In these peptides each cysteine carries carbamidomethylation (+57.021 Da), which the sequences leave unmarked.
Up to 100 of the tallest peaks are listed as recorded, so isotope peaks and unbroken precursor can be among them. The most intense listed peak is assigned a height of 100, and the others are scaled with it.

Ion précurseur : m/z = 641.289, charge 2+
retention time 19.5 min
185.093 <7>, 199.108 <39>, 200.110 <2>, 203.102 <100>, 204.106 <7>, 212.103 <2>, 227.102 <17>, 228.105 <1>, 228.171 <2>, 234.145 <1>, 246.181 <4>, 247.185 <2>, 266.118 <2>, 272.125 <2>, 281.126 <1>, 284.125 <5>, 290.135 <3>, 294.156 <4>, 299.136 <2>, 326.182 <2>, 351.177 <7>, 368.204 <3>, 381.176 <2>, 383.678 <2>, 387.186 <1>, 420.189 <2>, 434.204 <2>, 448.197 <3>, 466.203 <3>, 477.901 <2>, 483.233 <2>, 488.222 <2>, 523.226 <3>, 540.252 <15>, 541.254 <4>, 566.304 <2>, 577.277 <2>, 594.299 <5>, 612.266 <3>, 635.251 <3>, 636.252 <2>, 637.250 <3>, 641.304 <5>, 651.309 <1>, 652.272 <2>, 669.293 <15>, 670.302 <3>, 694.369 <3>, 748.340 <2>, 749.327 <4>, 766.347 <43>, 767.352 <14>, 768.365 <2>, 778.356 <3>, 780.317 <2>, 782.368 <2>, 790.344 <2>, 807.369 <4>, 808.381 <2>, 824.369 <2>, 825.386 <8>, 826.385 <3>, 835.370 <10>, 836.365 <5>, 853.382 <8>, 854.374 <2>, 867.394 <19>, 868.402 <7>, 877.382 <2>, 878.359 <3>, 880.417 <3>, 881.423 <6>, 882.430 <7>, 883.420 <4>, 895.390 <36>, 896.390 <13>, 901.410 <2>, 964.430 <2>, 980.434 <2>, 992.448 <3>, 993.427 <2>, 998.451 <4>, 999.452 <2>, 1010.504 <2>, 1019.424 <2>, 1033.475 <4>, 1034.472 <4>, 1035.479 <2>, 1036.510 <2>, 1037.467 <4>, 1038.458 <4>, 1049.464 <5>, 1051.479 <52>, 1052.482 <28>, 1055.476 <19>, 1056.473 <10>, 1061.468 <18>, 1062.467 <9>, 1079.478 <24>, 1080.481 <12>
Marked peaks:
203.102  y2+ +PS
290.135  y3+ +S
387.186  y4+ +P
901.410  y9+
998.451  y10+ +P
1055.476  y11+ +G
227.102  b2+ +(+26)-AE
284.125  b3+ +G
381.176  b4+ +P
594.299  b6+ +GR
766.347  b8+ +GD
383.678  b8++
895.390  b9+ +E
448.197  b9++
992.448  b10+ +P
1079.478  b11+ +S
185.093  y2-H2O+
272.125  y3-H2O+
980.434  y10-H2O+
1037.467  y11-H2O+
266.118  b3-H2O+
420.189  b5-H2O+
577.277  b6-NH3+
748.340  b8-H2O+
749.327  b8-NH3+
877.382  b9-H2O+
878.359  b9-NH3+
1061.468  b11-H2O+
199.108  a2+
566.304  a6+
867.394  a9+
1051.479  a11+
212.103  int(GPG)
368.204  int(GPGR)
483.233  int(PGRGD)
200.110  a2+ isotope
204.106  y2+ isotope
228.105  b2+ isotope
767.352  b8+ isotope
868.402  a9+ isotope
896.390  b9+ isotope
999.452  y10+ isotope
1052.482  a11+ isotope
1056.473  y11+ isotope
1062.467  b11-H2O+ isotope
1080.481  b11+ isotope
Ranked matches:
  (+26)-AEGPGRGDEPSPS	75%
Observed mass: 1280.563 Da

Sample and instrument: The proteins underwent trypsin digestion. The instrument in this experiment was Q Exactive; ions were fragmented by HCD.